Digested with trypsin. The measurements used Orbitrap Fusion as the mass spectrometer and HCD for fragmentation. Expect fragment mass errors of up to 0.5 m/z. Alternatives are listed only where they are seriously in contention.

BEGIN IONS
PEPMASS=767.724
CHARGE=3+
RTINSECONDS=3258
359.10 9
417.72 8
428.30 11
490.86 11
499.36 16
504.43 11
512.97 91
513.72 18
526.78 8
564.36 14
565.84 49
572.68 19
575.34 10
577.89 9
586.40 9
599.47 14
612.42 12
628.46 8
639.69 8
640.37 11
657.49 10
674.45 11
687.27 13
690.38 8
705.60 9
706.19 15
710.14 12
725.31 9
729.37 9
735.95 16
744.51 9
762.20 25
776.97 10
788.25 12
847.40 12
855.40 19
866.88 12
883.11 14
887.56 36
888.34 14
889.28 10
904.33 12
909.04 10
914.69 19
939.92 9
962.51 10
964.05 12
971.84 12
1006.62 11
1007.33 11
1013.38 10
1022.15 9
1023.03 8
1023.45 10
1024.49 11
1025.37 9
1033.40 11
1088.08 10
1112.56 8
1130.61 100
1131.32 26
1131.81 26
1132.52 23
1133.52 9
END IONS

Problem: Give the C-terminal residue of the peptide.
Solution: K, lysine.

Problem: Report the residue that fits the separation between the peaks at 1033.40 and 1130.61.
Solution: Peak-to-peak difference 97.21; matches proline (P), residue mass 97.05.

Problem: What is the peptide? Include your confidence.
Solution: KDENTVTVHFPAEEETLTIK [99%]

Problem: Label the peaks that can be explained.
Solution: 512.97: b9++, 565.84: y10++, 575.34: y5, 586.40: b10++, 687.27: b6, 788.25: b7, 887.56: b8, 914.69: b16++, 962.51: y8, 1024.49: b9, 1025.37: b9 iso1, 1033.40: y9, 1112.56: y10-H2O, 1130.61: y10

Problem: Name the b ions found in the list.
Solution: b6, b7, b8, b9, b10 and b16.

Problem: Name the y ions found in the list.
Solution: y5, y8, y9 and y10.

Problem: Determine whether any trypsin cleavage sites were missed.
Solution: No cut occurred after K1, so the count is 1.